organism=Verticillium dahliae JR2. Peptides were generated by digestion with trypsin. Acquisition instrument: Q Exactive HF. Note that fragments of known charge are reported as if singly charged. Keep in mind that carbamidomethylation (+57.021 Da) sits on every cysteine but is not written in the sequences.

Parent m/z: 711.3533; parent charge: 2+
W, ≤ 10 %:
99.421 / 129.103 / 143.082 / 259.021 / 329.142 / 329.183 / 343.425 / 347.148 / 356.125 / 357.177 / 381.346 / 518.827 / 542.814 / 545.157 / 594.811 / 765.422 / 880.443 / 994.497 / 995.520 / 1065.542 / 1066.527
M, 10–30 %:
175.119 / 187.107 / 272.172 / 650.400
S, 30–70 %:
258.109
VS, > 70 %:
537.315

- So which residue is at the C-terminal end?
  Arginine (R).

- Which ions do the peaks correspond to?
  - y5, 537.315
- b3, 258.109
- y2, 272.172
- y6, 650.400
- y1, 175.119
- y7, 765.422
- b2, 143.082
- a4, 329.183
- b4, 357.177
- y9, 994.497
- y10, 1065.542

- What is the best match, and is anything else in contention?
  AADVANDDLPPAPR [confident]

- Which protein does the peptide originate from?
  Pyruvate dehydrogenase complex protein X component (VDGE_06414, A0A444RM54), residues 311 to 324; the same sequence is also encoded elsewhere (other genes: 1).